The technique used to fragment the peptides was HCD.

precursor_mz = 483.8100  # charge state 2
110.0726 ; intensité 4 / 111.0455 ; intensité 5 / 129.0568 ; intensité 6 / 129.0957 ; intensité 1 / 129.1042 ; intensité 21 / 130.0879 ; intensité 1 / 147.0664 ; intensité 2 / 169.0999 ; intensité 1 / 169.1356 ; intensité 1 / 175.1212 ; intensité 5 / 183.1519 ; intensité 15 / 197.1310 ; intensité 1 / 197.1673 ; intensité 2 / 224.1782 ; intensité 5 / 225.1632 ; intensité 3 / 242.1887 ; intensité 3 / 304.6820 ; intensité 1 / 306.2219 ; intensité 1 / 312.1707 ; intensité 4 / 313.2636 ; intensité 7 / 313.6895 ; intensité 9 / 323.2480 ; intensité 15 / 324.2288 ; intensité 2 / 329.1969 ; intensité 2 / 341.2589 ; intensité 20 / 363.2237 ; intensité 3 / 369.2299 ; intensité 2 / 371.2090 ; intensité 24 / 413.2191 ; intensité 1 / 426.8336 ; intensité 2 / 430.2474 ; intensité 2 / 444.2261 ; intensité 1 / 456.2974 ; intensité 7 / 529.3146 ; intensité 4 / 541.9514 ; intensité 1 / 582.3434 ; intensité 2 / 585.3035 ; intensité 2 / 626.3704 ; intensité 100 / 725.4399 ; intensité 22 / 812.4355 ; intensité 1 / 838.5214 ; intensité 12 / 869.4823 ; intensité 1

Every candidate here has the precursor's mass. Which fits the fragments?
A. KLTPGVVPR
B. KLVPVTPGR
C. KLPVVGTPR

B

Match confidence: high
Assignments:
- VP-CO internal, 169.14
- y1, 175.12
- VP internal, 197.13
- b2-H2O, 224.18
- b2-NH3, 225.16
- b2, 242.19
- y6-H2O^2, 304.68
- y3-NH3, 312.17
- a3, 313.26
- y6^2, 313.69
- b3-H2O, 323.25
- b3-NH3, 324.23
- y3, 329.20
- b3, 341.26
- y7^2, 363.22
- y4-NH3, 413.22
- y4, 430.25
- y5, 529.31
- y6, 626.37
- y7, 725.44
- y8, 838.52